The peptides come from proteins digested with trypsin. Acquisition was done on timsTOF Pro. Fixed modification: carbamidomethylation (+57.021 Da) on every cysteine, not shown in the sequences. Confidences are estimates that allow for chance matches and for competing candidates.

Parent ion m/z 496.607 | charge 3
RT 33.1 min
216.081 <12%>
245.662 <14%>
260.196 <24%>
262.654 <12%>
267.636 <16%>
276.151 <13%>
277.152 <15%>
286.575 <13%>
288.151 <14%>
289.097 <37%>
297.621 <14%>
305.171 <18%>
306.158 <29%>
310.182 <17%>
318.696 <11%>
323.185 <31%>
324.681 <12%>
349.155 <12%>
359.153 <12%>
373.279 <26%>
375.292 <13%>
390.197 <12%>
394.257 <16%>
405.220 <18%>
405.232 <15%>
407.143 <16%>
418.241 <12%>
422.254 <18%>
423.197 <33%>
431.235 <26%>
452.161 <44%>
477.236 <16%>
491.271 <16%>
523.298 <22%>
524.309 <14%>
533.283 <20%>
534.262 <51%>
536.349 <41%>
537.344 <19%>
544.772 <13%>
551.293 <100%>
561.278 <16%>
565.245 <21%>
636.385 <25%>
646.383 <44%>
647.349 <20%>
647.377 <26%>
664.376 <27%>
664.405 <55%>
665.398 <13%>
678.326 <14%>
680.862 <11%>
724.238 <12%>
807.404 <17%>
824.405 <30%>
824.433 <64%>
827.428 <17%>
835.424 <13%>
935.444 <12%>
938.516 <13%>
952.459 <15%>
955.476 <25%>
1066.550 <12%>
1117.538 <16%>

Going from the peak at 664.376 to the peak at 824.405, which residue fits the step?
The step is 160.029; cysteine (C) with carbamidomethylation has residue mass 160.031 and matches it.

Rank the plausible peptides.
* KGHVEICQYLIK: 0.99

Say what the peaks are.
{"y2": 260.196, "b5-NH3++": 267.636, "b5++": 276.151, "internal YL": 277.152, "internal CQ": 289.097, "b3-H2O": 305.171, "b3-NH3": 306.158, "b3": 323.185, "y3": 373.279, "a4": 394.257, "b4-NH3": 405.220, "b4": 422.254, "internal GHVE": 423.197, "internal CQY": 452.161, "a5": 523.298, "b5-H2O": 533.283, "b5-NH3": 534.262, "y4": 536.349, "b5": 551.293, "internal ICQY": 565.245, "a6": 636.385, "b6-NH3": 647.349, "y5-NH3": 647.377, "b6": 664.376, "y5": 664.405, "y6-NH3": 807.404, "b7": 824.405, "y6": 824.433, "b8-NH3": 935.444, "b8": 952.459, "y8": 1066.550}

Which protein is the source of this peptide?
Beta-galactosidase (EDS130_LOCUS1856, A0A813NY09, Adineta ricciae), residues 1212 to 1223; the same sequence is also encoded elsewhere (other genes: 1).

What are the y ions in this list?
y2, y3, y4, y5, y6 and y8.

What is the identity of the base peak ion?
For m/z 551.293, the assignment is b5: the first 5 residues (KGHVE), charge 1+.

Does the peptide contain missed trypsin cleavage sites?
The number of missed sites is 1: after K1.